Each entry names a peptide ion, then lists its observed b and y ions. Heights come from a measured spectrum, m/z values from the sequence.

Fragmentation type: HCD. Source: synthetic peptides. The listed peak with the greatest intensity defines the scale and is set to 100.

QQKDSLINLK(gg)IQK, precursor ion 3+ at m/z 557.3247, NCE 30
147.1128; 30% (y1)
257.1244; 5% (b2)
275.1714; 18% (y2)
315.7003; 2% (y4 2+)
350.6848; 5% (b6 2+)
372.2423; 11% (y5 2+)
385.2194; 4% (b3)
388.2554; 37% (y3)
407.2269; 3% (b7 2+)
429.2638; 11% (y6 2+)
485.8058; 7% (y7 2+)
500.2463; 3% (b4)
587.2784; 4% (b5)
630.3933; 68% (y4)
641.8593; 3% (b10 2+)
700.3624; 33% (b6)
707.4248; 9% (y11 2+)
743.4774; 42% (y5)
762.4307; 3% (b12 2+)
813.4465; 6% (b7)
857.5203; 100% (y6)
927.4894; 5% (b8)
970.6044; 12% (y7)
1040.5735; 5% (b9)

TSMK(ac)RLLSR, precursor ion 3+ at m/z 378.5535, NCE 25
175.1190; 2% (y1)
189.0870; 5% (b2)
262.1510; 3% (y2)
322.7137; 4% (y5 2+)
375.2350; 3% (y3)
407.7665; 19% (y6 2+)
473.2867; 78% (y7 2+)
488.3191; 2% (y4)
516.8028; 100% (y8 2+)

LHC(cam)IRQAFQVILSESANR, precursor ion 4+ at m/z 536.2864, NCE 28
175.1190; 3% (y1)
251.1503; 9% (b2)
289.1619; 3% (y2)
332.1565; 2% (y6 2+)
360.1990; 6% (y3)
385.5344; 5% (b9 3+)
388.6985; 3% (y7 2+)
440.2345; 5% (b7 2+)
447.2310; 26% (y4)
513.7687; 13% (b8 2+)
522.9573; 2% (b13 3+)
576.2736; 17% (y5)
577.7980; 100% (b9 2+)
627.3322; 88% (b10 2+)
663.3057; 53% (y6)
683.8743; 20% (b11 2+)
740.4163; 2% (b12 2+)
776.3897; 42% (y7)
889.4738; 3% (y8)
1026.5302; 3% (b8)
1154.5887; 2% (b9)

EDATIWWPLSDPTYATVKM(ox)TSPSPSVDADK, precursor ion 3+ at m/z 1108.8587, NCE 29
245.0768; 6% (b2)
316.1139; 6% (b3)
333.1768; 7% (y3)
417.1616; 15% (b4)
530.2457; 6% (b5)
716.3250; 7% (b6)
731.3570; 13% (y7)
902.4043; 6% (b7)
915.4418; 17% (y9)
1002.4738; 9% (y10)
1005.9880; 24% (y19 2+)
1063.5016; 6% (y20 2+)
1103.5215; 9% (y11)
1107.0176; 6% (y21 2+)
1163.5596; 6% (y22 2+)
1212.0859; 100% (y23 2+)
1250.5569; 6% (y12)
1305.1256; 39% (y24 2+)
1398.1653; 19% (y25 2+)

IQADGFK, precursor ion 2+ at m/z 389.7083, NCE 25
147.1128; 7% (y1)
242.1499; 23% (b2)
294.1812; 2% (y2)
313.1870; 2% (b3)
333.1663; 3% (y6 2+)
351.2027; 21% (y3)
466.2296; 9% (y4)
537.2667; 100% (y5)
665.3253; 68% (y6)

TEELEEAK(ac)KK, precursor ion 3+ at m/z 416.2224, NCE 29
147.1128; 21% (y1)
223.1603; 2% (y3 2+)
231.0975; 73% (b2)
258.6788; 17% (y4 2+)
275.2078; 25% (y2)
323.2001; 16% (y5 2+)
360.1401; 12% (b3)
387.7214; 28% (y6 2+)
444.2635; 76% (y7 2+)
445.3133; 29% (y3)
473.2242; 2% (b4)
508.7848; 70% (y8 2+)
516.3504; 57% (y4)
573.3061; 46% (y9 2+)
645.3930; 75% (y5)
774.4356; 100% (y6)
887.5197; 25% (y7)

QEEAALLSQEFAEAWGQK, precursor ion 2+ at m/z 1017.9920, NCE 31
147.1128; 17% (y1)
258.1085; 44% (b2)
275.1714; 6% (y2)
332.1928; 59% (y3)
387.1510; 44% (b3)
458.1881; 20% (b4)
518.2722; 74% (y4)
529.2253; 34% (b5)
589.3093; 71% (y5)
597.2829; 14% (y10 2+)
642.3093; 29% (b6)
718.3519; 37% (y6)
755.3934; 9% (b7)
789.3890; 39% (y7)
842.4254; 5% (b8)
936.4574; 36% (y8)
1065.5000; 29% (y9)
1193.5586; 19% (y10)
1246.5950; 3% (b11)
1280.5906; 100% (y11)
1393.6747; 66% (y12)
1506.7587; 32% (y13)
1577.7958; 15% (y14)
1648.8330; 7% (y15)
1777.8755; 6% (y16)

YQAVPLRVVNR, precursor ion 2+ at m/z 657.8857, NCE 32
175.1190; 50% (y1)
292.1292; 80% (b2)
363.1663; 100% (b3)
427.2720; 20% (y7 2+)
853.5366; 10% (y7)
1140.6523; 20% (b10)

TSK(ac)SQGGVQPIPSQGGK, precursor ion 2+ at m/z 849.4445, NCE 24
204.1343; 1% (y2)
261.1557; 9% (y3)
359.1925; 6% (b3)
389.2143; 2% (y4)
446.2245; 5% (b4)
476.2463; 3% (y5)
573.2991; 100% (y6)
631.3046; 3% (b6)
670.3519; 3% (y14 2+)
688.3260; 1% (b7)
755.4046; 8% (y15 2+)
783.4359; 46% (y8)
787.3945; 14% (b8)
911.4945; 14% (y9)
915.4531; 19% (b9)
1010.5629; 3% (y10)
1067.5844; 7% (y11)
1124.6058; 20% (y12)
1125.5898; 45% (b11)
1252.6644; 6% (y13)
1339.6964; 14% (y14)
1437.7333; 3% (b14)

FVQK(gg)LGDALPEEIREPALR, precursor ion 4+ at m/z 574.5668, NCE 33
175.1190; 5% (y1)
247.1441; 6% (b2)
375.2027; 2% (b3)
403.8911; 12% (y10 3+)
427.7640; 6% (y7 2+)
456.2929; 6% (y4)
487.2587; 1% (b8 2+)
492.2853; 5% (y8 2+)
556.8066; 7% (y9 2+)
585.3355; 2% (y5)
605.3329; 100% (y10 2+)
617.3406; 2% (b4)
641.0215; 1% (y16 3+)
661.8750; 8% (y11 2+)
697.3936; 13% (y12 2+)
730.4246; 1% (b5)
754.9070; 6% (y13 2+)
783.4177; 23% (y14 2+)
839.9598; 9% (y15 2+)
973.5101; 4% (b8)

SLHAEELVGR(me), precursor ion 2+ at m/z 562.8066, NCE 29
189.1346; 2% (y1)
201.1234; 2% (b2)
246.1561; 3% (y2)
338.1823; 21% (b3)
345.2245; 3% (y3)
409.2194; 7% (b4)
458.3085; 4% (y4)
462.7485; 100% (y8 2+)
519.2905; 5% (y9 2+)
538.2620; 3% (b5)
587.3511; 8% (y5)
667.3046; 2% (b6)
716.3937; 22% (y6)
780.3887; 2% (b7)
787.4308; 43% (y7)
924.4897; 7% (y8)

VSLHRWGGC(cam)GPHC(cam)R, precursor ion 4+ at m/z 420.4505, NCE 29
175.1190; 9% (y1)
187.1077; 7% (b2)
236.6079; 3% (y3 2+)
285.1343; 11% (y4 2+)
313.6450; 7% (y5 2+)
335.1496; 9% (y2)
393.6603; 4% (y6 2+)
414.8504; 8% (y10 3+)
422.1711; 2% (y7 2+)
450.6818; 4% (y8 2+)
460.5367; 100% (y11 3+)
472.2085; 13% (y3)
498.2314; 43% (y12 3+)
527.2421; 87% (y13 3+)
543.7214; 6% (y9 2+)
569.2613; 13% (y4)
621.7720; 26% (y10 2+)
626.2827; 16% (y5)
690.3015; 67% (y11 2+)
786.3134; 3% (y6)
843.3348; 2% (y7)
900.3563; 4% (y8)
1086.4357; 3% (y9)

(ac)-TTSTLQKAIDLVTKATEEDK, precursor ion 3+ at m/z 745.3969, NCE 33
147.1128; 40% (y1)
245.1132; 8% (b2)
262.1397; 78% (y2)
332.1452; 9% (b3)
391.1823; 21% (y3)
401.7189; 11% (b7 2+)
410.7060; 16% (y7 2+)
433.1929; 15% (b4)
437.2375; 8% (b8 2+)
461.2298; 35% (y8 2+)
493.7795; 3% (b9 2+)
510.7640; 16% (y9 2+)
520.2249; 15% (y4)
546.2770; 15% (b5)
551.2930; 6% (b10 2+)
567.3060; 30% (y10 2+)
621.2726; 43% (y5)
624.8195; 6% (y11 2+)
681.3616; 5% (y12 2+)
692.3098; 100% (y6)
707.8930; 5% (b13 2+)
716.8801; 14% (y13 2+)
780.9276; 26% (y14 2+)
820.4047; 43% (y7)
844.9569; 9% (y15 2+)
873.4677; 29% (b8)
901.4989; 15% (y16 2+)
921.4524; 100% (y8)
952.0228; 11% (y17 2+)
986.5517; 15% (b9)
987.0255; 4% (b18 2+)
995.5388; 10% (y18 2+)
1020.5208; 30% (y9)
1046.0626; 6% (y19 2+)
1101.5786; 47% (b10)
1133.6049; 11% (y10)
1214.6627; 8% (b11)
1248.6318; 19% (y11)
1313.7311; 4% (b12)
1361.7158; 7% (y12)
1432.7529; 8% (y13)

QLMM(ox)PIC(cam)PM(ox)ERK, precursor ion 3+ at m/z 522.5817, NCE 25
147.1128; 2% (y1)
242.1499; 6% (b2)
303.2139; 2% (y2)
338.6760; 7% (y5 2+)
373.1904; 1% (b3)
418.6913; 8% (y6 2+)
475.2333; 2% (y7 2+)
520.2258; 2% (b4)
523.7597; 100% (y8 2+)
597.2774; 23% (y9 2+)
662.7977; 21% (y10 2+)
676.3447; 19% (y5)
719.3397; 4% (y11 2+)
730.3626; 2% (b6)
836.3753; 11% (y6)
1046.5122; 4% (y8)